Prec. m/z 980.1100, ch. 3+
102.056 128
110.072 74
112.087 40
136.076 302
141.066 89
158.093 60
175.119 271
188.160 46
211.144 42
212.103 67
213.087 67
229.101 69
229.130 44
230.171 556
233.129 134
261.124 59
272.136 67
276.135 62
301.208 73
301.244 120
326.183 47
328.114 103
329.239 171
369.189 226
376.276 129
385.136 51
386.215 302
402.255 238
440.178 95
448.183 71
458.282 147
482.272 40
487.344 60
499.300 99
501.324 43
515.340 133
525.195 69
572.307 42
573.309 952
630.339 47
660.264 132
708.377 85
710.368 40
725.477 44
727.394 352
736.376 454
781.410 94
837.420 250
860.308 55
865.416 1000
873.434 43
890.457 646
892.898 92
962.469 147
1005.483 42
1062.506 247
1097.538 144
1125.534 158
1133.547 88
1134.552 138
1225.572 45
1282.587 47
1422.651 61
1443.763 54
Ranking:
* (tmt)-VEDYEPYPDDGM(ox)GYGDYPMLPNR (75%)
* (tmt)-VEDYEPYP(ox)DDGMGYGDYPMLPNR (15%)
These differ only in where the modification sits.
Measured neutral mass: 2937.308 Da
Marked peaks under the best match:
- immonium E, 102.056
- immonium R-NH3, 112.087
- immonium Y, 136.076
- y1-NH3, 158.093
- y1, 175.119
- LP internal, 211.144
- PN internal, 212.103
- PD internal, 213.087
- PM internal, 229.101
- cleaved tag, 230.171
- PY-CO internal, 233.129
- PY internal, 261.124
- y2-NH3, 272.136
- a1, 301.244
- PDD internal, 328.114
- b1, 329.239
- y3-NH3, 369.189
- PDDG internal, 385.136
- y3, 386.215
- b2, 458.282
- y4-NH3, 482.272
- y4, 499.300
- b3, 573.309
- y5, 630.339
- a4, 708.377
- y6-NH3, 710.368
- y6, 727.394
- b4, 736.376
- a5, 837.420
- b5, 865.416
- y7-NH3, 873.434
- y7, 890.457
- b6, 962.469
- y8, 1005.483
- y9, 1062.506
- a7, 1097.538
- b7, 1125.534
- y10, 1225.572
- y11, 1282.587
- y13-CH4SO, 1422.651

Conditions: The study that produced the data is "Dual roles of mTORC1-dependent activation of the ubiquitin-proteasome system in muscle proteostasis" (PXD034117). This one is from Mus musculus. Sample conditions: material: skeletal muscle. Proteolysis was carried out with trypsin. Analysis was carried out on Q Exactive HF.